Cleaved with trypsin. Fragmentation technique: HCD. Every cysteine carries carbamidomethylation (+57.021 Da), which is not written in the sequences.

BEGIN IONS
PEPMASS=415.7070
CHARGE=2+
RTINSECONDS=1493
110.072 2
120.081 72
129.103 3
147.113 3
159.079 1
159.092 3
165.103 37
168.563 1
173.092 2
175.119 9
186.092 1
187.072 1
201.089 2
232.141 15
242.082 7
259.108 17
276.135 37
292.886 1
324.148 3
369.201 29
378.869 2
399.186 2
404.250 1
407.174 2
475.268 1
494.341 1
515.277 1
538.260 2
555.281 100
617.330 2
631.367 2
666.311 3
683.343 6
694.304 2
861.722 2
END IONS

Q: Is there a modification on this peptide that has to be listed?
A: No reportable modification.

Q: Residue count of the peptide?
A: 6 residues long.

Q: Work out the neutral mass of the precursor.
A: Take the m/z, subtract 1.00728, multiply what remains by 2, and you get 829.399 Da.

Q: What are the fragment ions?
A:
110.07,H immonium
120.08,F immonium
159.09,W immonium
175.12,y1
232.14,y2
259.11,b2-NH3
276.14,b2
324.15,internal WH
369.20,y3
555.28,y4
666.31,y5-NH3
683.34,y5

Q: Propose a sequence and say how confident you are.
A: FQWHGR (99%)